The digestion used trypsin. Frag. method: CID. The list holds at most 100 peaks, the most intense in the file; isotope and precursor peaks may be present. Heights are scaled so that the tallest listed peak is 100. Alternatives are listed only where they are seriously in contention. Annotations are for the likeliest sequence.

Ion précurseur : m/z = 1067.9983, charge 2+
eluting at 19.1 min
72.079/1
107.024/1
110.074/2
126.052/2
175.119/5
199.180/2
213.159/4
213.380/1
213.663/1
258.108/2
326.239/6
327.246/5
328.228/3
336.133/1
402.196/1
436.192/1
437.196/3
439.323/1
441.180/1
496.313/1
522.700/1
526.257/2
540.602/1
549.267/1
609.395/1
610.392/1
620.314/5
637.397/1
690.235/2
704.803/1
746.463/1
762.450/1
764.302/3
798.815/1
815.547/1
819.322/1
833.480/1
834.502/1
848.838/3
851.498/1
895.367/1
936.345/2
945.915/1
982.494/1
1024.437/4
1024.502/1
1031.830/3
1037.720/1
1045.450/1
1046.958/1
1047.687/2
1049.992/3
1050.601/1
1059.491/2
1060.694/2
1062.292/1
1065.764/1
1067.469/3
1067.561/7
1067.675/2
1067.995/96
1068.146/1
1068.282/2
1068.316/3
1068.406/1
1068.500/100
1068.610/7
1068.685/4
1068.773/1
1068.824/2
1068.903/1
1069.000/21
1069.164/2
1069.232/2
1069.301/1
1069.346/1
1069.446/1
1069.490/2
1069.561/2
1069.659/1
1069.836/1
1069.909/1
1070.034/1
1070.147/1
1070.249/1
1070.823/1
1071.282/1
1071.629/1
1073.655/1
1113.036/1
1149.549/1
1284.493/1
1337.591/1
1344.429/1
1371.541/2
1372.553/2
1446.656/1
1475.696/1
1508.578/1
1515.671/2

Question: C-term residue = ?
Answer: Arginine, R.

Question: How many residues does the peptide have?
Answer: The peptide is 18 residues long.

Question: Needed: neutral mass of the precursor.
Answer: 2133.982 Da, obtained as 2 × (m/z − 1.00728).

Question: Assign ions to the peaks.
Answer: 175.119 = y1, 436.192 = y3, 549.267 = y4, 620.314 = y5, 895.367 = y7, 1024.437 = y8, 1284.493 = y10, 1371.541 = y11, 1508.578 = y12, 848.838 = y14++, 213.159 = b2, 326.239 = b3, 439.323 = b4, 851.498 = b8, 1515.671 = b13, 609.395 = b6-H2O, 746.463 = b7-H2O, 833.480 = b8-H2O, 1059.491 = precursor-NH3++, 1067.995 = precursor++, 72.079 = Imm-V, 110.074 = Imm-H, 1372.553 = y11 isotope

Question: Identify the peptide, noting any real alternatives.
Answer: VIIITSHSMEEC(cam)DALC(cam)TR - 0.99